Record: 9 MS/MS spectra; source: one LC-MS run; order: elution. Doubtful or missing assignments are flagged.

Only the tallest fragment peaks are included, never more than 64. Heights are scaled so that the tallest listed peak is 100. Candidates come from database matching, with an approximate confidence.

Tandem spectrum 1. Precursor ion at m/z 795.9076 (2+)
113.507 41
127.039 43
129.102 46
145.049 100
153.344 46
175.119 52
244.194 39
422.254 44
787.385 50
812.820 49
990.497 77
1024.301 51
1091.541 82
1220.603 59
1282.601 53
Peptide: KLEETSGDSGANVKR (confidence 0.90)
Modifications: none
Chemical formula: C64H111N21O26
Calculated monoisotopic mass: 1589.8009 Da
Assigned peaks:
| m/z | ion |
|---|---|
| 1091.541 | y11 |
| 990.497 | y10 |
| 1220.603 | y12 |
| 175.119 | y1 |
| 787.385 | p-NH3++ |

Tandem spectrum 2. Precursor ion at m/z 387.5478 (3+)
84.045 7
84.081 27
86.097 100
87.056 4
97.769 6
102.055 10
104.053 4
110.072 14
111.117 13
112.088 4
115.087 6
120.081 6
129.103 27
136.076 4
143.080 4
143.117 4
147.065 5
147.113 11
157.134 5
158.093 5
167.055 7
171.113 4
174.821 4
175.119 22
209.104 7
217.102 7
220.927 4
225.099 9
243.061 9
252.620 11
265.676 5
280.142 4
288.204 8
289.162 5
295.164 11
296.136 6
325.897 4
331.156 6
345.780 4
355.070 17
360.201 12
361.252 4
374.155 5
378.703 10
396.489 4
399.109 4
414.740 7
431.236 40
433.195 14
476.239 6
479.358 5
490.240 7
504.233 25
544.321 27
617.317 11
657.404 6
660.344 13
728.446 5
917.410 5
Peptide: SHAHALLAANR (confidence 0.99)
Modifications: none
Chemical formula: C49H81N19O14
Calculated monoisotopic mass: 1159.6210 Da
Assigned peaks:
| m/z | ion |
|---|---|
| 86.097 | imm(L/I) |
| 431.236 | y4 |
| 544.321 | y5 |
| 504.233 | b5 |
| 175.119 | y1 |
| 433.195 | b4 |
| 110.072 | imm(H) |
| 360.201 | y3 |
| 252.620 | b5++ |
| 617.317 | b6 |
| 225.099 | b2 |
| 217.102 | b4++ |
| 209.104 | internal-HA |
| 657.404 | y6 |
| 296.136 | b3 |
| 115.087 | internal-AA-CO |
| 476.239 | a5 |
| 728.446 | y7 |
| 289.162 | y2 |
| 158.093 | y1-NH3 |
| 280.142 | internal-AHA |
| 112.088 | imm(R-NH3) |
| 87.056 | imm(N) |
| 143.080 | internal-AA |

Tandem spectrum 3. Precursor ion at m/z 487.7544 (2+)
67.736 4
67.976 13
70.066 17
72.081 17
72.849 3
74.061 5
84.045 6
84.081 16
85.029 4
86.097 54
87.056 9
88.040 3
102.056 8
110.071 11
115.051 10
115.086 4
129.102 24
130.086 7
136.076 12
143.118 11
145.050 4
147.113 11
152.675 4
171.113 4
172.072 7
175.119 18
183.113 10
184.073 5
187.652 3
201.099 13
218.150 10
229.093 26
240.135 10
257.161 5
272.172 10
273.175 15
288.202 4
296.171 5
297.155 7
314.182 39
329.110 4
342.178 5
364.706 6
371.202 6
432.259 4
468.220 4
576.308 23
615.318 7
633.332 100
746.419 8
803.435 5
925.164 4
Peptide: NNINIGSSR (confidence 0.80)
Assigned peaks:
| m/z | ion |
|---|---|
| 633.332 | y6 |
| 86.097 | imm(L/I) |
| 314.182 | a3 |
| 229.093 | b2 |
| 175.119 | y1 |
| 201.099 | a2 |
| 143.118 | internal-IG-CO |
| 87.056 | a1 |
| 746.419 | y7 |
| 615.318 | y6-H2O |
| 364.706 | y7-H2O++ |
| 342.178 | b3 |
| 171.113 | internal-IG |

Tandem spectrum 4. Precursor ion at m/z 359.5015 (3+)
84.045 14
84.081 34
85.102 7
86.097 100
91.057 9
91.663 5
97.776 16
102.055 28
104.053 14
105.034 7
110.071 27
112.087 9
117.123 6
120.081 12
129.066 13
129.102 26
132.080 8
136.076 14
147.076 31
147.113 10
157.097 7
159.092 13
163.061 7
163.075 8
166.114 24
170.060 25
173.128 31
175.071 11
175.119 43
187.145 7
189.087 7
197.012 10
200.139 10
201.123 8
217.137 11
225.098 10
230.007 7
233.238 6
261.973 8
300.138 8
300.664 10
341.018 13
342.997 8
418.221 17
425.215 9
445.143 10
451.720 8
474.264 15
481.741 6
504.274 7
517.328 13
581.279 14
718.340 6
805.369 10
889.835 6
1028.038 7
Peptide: SSPSHYGWR (confidence 0.99)
Modifications: none
Chemical formula: C48H65N15O14
Calculated monoisotopic mass: 1075.4835 Da
Assigned peaks:
| m/z | ion |
|---|---|
| 175.119 | y1 |
| 147.076 | a2 |
| 110.071 | imm(H) |
| 418.221 | y3 |
| 581.279 | y4 |
| 136.076 | imm(Y) |
| 159.092 | imm(W) |
| 175.071 | b2 |
| 805.369 | y6 |
| 112.087 | imm(R-NH3) |
| 451.720 | y7++ |
| 718.340 | y5 |

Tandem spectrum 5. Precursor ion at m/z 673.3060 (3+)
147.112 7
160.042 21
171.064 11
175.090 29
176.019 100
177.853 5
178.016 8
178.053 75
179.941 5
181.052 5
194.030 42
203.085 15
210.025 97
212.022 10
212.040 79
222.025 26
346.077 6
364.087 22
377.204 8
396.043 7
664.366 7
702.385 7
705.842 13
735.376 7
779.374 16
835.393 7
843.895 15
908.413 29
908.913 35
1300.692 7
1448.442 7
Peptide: AMEEFTSRDSEASSLTEK (confidence 0.90)
Modifications: none
Chemical formula: C82H132N22O35S
Calculated monoisotopic mass: 2016.8946 Da
Assigned peaks:
| m/z | ion |
|---|---|
| 908.913 | y16++ iso1 |
| 175.090 | a2 |
| 908.413 | y16++ |
| 779.374 | y14++ |
| 203.085 | b2 |
| 843.895 | y15++ |
| 705.842 | y13++ |
| 377.204 | y3 |
| 835.393 | y15-NH3++ |
| 147.112 | y1 |

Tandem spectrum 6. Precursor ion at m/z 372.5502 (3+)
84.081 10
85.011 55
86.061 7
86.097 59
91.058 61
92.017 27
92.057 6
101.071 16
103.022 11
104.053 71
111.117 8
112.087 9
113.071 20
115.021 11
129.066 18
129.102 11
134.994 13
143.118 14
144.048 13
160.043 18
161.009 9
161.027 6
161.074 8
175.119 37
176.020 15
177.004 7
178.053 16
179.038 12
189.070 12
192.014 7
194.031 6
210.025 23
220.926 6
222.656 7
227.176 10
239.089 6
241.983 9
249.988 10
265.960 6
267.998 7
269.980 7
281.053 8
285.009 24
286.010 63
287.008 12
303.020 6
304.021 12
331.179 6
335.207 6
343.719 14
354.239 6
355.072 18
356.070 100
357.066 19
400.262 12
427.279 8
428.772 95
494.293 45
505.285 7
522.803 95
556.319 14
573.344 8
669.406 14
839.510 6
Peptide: AGMGLIELRR (confidence 0.99)
Modifications: none
Chemical formula: C47H86N16O13S
Calculated monoisotopic mass: 1114.6281 Da
Assigned peaks:
| m/z | ion |
|---|---|
| 522.803 | y9++ |
| 428.772 | y7++ |
| 104.053 | imm(M) |
| 86.097 | imm(L/I) |
| 494.293 | y8++ |
| 175.119 | y1 |
| 129.066 | b2 |
| 101.071 | a2 |
| 669.406 | y5-NH3 |
| 556.319 | y4-NH3 |
| 343.719 | y5++ |
| 400.262 | y6++ |
| 189.070 | internal-GM |
| 227.176 | internal-LI |
| 112.087 | imm(R-NH3) |
| 427.279 | y3-NH3 |
| 161.074 | internal-GM-CO |
| 573.344 | y4 |
| 222.656 | y3++ |
| 839.510 | y7-NH3 |
| 335.207 | y5-NH3++ |

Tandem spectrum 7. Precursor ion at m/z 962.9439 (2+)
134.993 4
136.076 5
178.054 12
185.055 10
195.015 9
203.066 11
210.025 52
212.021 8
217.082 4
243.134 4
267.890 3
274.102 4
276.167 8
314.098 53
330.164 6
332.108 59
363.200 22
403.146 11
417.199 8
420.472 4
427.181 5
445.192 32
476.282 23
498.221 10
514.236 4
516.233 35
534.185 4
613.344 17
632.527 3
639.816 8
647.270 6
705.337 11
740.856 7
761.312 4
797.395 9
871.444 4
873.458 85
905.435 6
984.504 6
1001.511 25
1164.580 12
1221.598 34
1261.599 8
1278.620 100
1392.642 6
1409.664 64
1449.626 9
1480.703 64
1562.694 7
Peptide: DSEIAMGGYQPYHLSTR (confidence 0.99)
Modifications: none
Chemical formula: C83H125N23O28S
Calculated monoisotopic mass: 1923.8785 Da
Assigned peaks:
| m/z | ion |
|---|---|
| 1278.620 | y11 |
| 873.458 | y7 |
| 1480.703 | y13 |
| 1409.664 | y12 |
| 332.108 | b3 |
| 314.098 | b3-H2O |
| 516.233 | b5 |
| 1221.598 | y10 |
| 445.192 | b4 |
| 1001.511 | y8 |
| 476.282 | y4 |
| 363.200 | y3 |
| 613.344 | y5 |
| 1164.580 | y9 |
| 705.337 | y12++ |
| 203.066 | b2 |
| 498.221 | b5-H2O |
| 185.055 | b2-H2O |
| 1449.626 | b13 |
| 797.395 | y14++ |
| 417.199 | a4 |
| 639.816 | y11++ |
| 276.167 | y2 |
| 1261.599 | y11-NH3 |
| 740.856 | y13++ |
| 1562.694 | b14 |
| 647.270 | b6 |
| 1392.642 | y12-NH3 |
| 905.435 | y16++ |
| 330.164 | internal-SEI |
| 136.076 | imm(Y) |
| 427.181 | b4-H2O |
| 761.312 | b8 |
| 243.134 | internal-EI |
| 217.082 | internal-SE |

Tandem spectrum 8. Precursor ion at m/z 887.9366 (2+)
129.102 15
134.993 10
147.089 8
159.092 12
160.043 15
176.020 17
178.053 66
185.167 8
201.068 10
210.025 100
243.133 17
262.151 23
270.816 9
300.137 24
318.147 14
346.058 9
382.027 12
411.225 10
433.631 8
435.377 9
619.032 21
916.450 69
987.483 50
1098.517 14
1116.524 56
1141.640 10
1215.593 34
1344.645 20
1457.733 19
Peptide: MSVLEVEAPNQVTDSR (confidence 0.90)
Modifications: none
Chemical formula: C73H123N21O28S
Calculated monoisotopic mass: 1773.8567 Da
Assigned peaks:
| m/z | ion |
|---|---|
| 916.450 | y8 |
| 1116.524 | y10 |
| 987.483 | y9 |
| 1215.593 | y11 |
| 300.137 | b3-H2O |
| 262.151 | y2 |
| 1344.645 | y12 |
| 1457.733 | y13 |
| 243.133 | internal-LE |
| 318.147 | b3 |
| 1098.517 | y10-H2O |
| 201.068 | b2-H2O |

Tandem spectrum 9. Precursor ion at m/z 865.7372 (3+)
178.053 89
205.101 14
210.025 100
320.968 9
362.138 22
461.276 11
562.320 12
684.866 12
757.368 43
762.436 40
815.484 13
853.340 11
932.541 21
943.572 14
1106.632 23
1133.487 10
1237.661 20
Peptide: YSYLAETGDEFEEEGISLTGSGIK (confidence 0.60)
Assigned peaks:
| m/z | ion |
|---|---|
| 762.436 | y8 |
| 932.541 | y10 |
| 562.320 | y6 |
| 461.276 | y5 |

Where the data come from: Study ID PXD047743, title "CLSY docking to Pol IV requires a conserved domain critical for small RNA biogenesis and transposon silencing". Sample organism: Arabidopsis thaliana. Immunoprecipitation and mass spectrometry of Pol IV complexes from Arabidopsis flowers. NRPD1-3xFLAG variants (wild type, CYC to AAA, YPMF to AAAA) were expressed in nrpd1-3 mutants to test association with CLSY proteins. Non-transgenic wild type controls were used for CLSY IPs. Conditions of this sample: material: flowers, immunoprecipitated. Enzyme: trypsin. Mass spectrometer used: Q Exactive.